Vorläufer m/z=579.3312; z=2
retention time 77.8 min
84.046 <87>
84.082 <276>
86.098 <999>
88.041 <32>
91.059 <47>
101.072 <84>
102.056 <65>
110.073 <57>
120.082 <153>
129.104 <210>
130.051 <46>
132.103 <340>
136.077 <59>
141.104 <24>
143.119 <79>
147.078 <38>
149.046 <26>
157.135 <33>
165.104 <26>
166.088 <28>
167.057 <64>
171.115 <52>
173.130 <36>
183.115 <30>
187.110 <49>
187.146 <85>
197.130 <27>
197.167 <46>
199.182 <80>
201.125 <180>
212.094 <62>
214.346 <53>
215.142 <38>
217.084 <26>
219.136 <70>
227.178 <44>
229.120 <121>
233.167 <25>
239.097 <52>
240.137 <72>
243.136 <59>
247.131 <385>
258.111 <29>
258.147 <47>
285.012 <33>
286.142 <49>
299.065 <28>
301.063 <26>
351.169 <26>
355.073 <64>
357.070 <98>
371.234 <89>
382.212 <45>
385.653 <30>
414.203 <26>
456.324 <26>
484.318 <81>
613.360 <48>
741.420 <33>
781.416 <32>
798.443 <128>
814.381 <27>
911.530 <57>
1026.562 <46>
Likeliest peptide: KEIIEQGIDL
How sure: confident, 99%
Formula: C51H88N12O18; Calculated monoisotopic mass: 1156.6340 Da; Precursor error: +12.0 ppm; Cleavages seen: 8 of 9; Protein's organism: Homo sapiens; Observed mass: 1156.648 Da; Order not fixed by the main ion series: K1-E2
Annotated peaks:
84.046 <87> <imm E-18>
84.082 <276> <imm K-17>
86.098 <999> <imm L/I>
88.041 <32> <imm D>
91.059 <47> <?>
101.072 <84> <imm Q>
102.056 <65> <imm E>
110.073 <57> <?>
120.082 <153> <?>
129.104 <210> <?>
130.051 <46> <?>
132.103 <340> <y1>
136.077 <59> <?>
141.104 <24> <?>
143.119 <79> <int(GI-28)>
147.078 <38> <?>
149.046 <26> <?>
157.135 <33> <?>
165.104 <26> <?>
166.088 <28> <?>
167.057 <64> <?>
171.115 <52> <int(GI)>
173.130 <36> <?>
183.115 <30> <?>
187.110 <49> <?>
187.146 <85> <?>
197.130 <27> <?>
197.167 <46> <?>
199.182 <80> <int(II-28)>
201.125 <180> <?>
212.094 <62> <?>
214.346 <53> <?>
215.142 <38> <int(EI-28)>
217.084 <26> <?>
219.136 <70> <?>
227.178 <44> <int(II)>
229.120 <121> <y2-18>
233.167 <25> <?>
239.097 <52> <?>
240.137 <72> <b2-18>
243.136 <59> <int(EI)>
247.131 <385> <y2>
258.111 <29> <int(EQ)>
258.147 <47> <b2>
285.012 <33> <?>
286.142 <49> <int(GID)>
299.065 <28> <?>
301.063 <26> <?>
351.169 <26> <?>
355.073 <64> <?>
357.070 <98> <?>
371.234 <89> <b3>
382.212 <45> <?>
385.653 <30> <?>
414.203 <26> <int(QGID)>
456.324 <26> <a4>
484.318 <81> <b4>
613.360 <48> <b5>
741.420 <33> <b6>
781.416 <32> <b7-17>
798.443 <128> <b7>
814.381 <27> <?>
911.530 <57> <b8>
1026.562 <46> <b9>

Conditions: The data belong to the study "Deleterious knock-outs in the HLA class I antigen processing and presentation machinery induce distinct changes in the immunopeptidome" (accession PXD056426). Organism: Homo sapiens. Experimental condition: strain: HAP1; material: cultured cells; extract: HLA class I immunopeptides (W6/32 immunoprecipitation). Take into account that no protease digestion was applied to these peptides. Tandem mass spectra were obtained on Q Exactive HF by means of HCD fragmentation.